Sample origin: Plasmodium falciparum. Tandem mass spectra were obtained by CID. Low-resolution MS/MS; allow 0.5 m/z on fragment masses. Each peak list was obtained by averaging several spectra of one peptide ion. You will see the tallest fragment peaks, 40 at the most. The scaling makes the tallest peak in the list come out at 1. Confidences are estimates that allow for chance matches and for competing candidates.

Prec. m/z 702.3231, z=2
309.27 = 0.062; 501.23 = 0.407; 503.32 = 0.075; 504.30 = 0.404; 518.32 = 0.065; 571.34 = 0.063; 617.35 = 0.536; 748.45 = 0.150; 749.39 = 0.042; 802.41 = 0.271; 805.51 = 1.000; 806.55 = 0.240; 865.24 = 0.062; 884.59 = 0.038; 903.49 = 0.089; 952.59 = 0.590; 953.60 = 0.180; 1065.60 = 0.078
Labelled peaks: y7 805.51 | y8 952.59 | y5 617.35 | b5-H3PO4 501.23 | y4 504.30 | b8-H3PO4 802.41 | y7 M+1 806.55 | y8 M+1 953.60 | y6 748.45 | b9-H3PO4 903.49 | y9 1065.60 | a5 571.34 | y6 M+1 749.39
Suggested sequence: GNS[+79.9663]LFGMLTLDR
Conf.: high, 99%
Mods: phosphorylation on S3
Intensity explained: 93%
Bond coverage: 6 of 11
Stretches of unproven order: G1-S3, T9-R12